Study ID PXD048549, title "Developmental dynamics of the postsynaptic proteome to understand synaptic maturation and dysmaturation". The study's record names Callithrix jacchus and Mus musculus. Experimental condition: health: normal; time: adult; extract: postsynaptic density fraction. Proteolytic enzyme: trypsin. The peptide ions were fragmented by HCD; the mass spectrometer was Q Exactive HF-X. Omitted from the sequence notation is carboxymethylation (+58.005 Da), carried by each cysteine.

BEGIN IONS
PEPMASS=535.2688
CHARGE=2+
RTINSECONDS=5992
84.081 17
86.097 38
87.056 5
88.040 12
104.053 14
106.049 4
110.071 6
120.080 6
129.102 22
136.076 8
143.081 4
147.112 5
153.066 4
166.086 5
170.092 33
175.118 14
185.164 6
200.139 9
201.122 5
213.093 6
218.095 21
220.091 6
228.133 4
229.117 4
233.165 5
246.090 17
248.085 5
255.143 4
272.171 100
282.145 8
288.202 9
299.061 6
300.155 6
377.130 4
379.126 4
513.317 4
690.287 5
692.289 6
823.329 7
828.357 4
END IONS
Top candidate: KIYCTDLR
Reliability: 0.90
Not ruled out: n/a
Modifications: only the fixed ones
Monoisotopic mass: 1068.5274 Da
Mass error: -4.0 ppm
Share of listed intensity explained: 23%
Cleavages seen: 3 of 7
Identified fragments: Imm-K-NH3 at 84.08 | Imm-L/I at 86.10 | Imm-D at 88.04 | Imm-Y at 136.08 | y_1 at 175.12 | y_2 at 288.20 | y_6 at 828.36